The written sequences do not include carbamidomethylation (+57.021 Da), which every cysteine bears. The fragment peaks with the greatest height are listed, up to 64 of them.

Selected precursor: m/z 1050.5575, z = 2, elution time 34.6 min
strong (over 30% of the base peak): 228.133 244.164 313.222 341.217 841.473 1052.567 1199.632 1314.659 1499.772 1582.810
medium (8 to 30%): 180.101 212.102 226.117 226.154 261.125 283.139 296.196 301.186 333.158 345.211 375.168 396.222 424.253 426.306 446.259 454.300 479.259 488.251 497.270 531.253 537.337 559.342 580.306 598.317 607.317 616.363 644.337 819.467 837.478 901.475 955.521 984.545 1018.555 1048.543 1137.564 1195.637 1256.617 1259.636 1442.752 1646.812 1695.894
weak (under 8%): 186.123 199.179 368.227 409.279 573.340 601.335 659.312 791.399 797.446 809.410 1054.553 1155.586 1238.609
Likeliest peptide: GGLILM[Oxidation]GKDFPNPQGLTTPK
How sure: confident, 99%
Molecular formula: C94H154N24O28S | Explained intensity: 85% | Backbone bonds with an ion: 15 of 19 | Protein: Serine hydroxymethyltransferase (glyA, A5FEF4) | Location: 229-248 | Protein's organism: Flavobacterium johnsoniae | Order taken from the database: G1-L3, P13-Q14, P19-K20
What each peak is: 186.123 -> int(GK), 212.102 -> int(PN), 226.117 -> int(PQ), 226.154 -> y2-H2O+, 228.133 -> b3+, 244.164 -> y2+, 261.125 -> int(LM[Oxidation]), 283.139 -> int(PQG), 313.222 -> a4+, 333.158 -> int(M[Oxidation]GK), 341.217 -> b4+, 345.211 -> y3+, 396.222 -> int(PQGL), 426.306 -> a5+, 446.259 -> y4+, 454.300 -> b5+, 488.251 -> int(KDFP), 497.270 -> int(PQGLT), 537.337 -> b6-CH4SO+, 559.342 -> y5+, 573.340 -> a6+, 598.317 -> int(PQGLTT), 601.335 -> b6+, 607.317 -> int(PNPQGL), 616.363 -> y6+, 837.478 -> b9-CH4SO+, 841.473 -> y8+, 901.475 -> b9+, 955.521 -> y9+, 984.545 -> b10-CH4SO+, 1018.555 -> p-CH4SO++, 1048.543 -> b10+, 1052.567 -> y10+, 1195.637 -> b12-CH4SO+, 1199.632 -> y11+, 1259.636 -> b12+, 1314.659 -> y12+, 1442.752 -> y13+, 1499.772 -> y14+, 1582.810 -> y15-CH4SO+, 1646.812 -> y15+, 1695.894 -> y16-CH4SO+

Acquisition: Sampled organism(s): Flavobacterium johnsoniae UW101. Conditions of this sample: strain: UW101; material: soluble fraction; extract: SDS-PAGE gel bands, trypsin digest. The digestion used trypsin. Note that the instrument was Orbitrap Fusion Lumos.